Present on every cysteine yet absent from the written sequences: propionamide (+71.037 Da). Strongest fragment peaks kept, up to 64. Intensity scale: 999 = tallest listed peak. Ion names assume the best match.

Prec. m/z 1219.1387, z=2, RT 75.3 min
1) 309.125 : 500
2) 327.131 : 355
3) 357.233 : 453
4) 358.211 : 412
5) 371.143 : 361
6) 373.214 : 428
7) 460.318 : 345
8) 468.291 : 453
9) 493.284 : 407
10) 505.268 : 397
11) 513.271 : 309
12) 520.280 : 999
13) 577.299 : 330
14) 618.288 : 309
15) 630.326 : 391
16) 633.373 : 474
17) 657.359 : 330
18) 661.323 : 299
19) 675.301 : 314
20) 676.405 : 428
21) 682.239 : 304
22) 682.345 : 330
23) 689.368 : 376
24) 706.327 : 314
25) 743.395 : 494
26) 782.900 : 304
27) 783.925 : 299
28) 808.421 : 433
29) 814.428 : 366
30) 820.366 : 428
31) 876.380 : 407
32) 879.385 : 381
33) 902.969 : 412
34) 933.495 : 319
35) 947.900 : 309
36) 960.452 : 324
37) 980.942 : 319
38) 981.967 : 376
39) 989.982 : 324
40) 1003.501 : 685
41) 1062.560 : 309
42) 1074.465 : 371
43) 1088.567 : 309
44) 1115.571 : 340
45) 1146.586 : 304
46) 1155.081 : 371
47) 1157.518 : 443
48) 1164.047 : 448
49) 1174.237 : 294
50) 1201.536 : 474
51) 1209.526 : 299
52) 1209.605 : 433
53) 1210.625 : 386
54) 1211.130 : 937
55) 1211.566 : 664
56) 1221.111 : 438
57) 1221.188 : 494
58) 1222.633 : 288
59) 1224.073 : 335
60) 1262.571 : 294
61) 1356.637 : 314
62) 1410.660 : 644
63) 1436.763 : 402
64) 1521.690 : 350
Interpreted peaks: 460.32 y4; 743.40 b6; 808.42 b15-H2O 2+; 814.43 b7; 1115.57 b10; 1146.59 y21-NH3 2+; 1155.08 y21 2+; 1209.61 y11; 1210.63 prec-NH3 2+; 1211.13 prec-NH3 2+ 13C
Proposed sequence: KNQMQIASTLLNYGAETNIVTK (0.70); alternatively PDNRAGAEELQALLERVLSAER (0.10)
More than one peptide fits the precursor and some of the fragments.
Measured neutral mass: 2436.263 Da

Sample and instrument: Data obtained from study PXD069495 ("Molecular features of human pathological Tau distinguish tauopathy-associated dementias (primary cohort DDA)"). Source species: Homo sapiens. Conditions of this sample: material: cerebral cortex; clinical group: chronic traumatic encephalopathy; extract: sarkosyl-insoluble fraction. Proteolysis was carried out with trypsin. For these measurements the instrument was timsTOF Pro.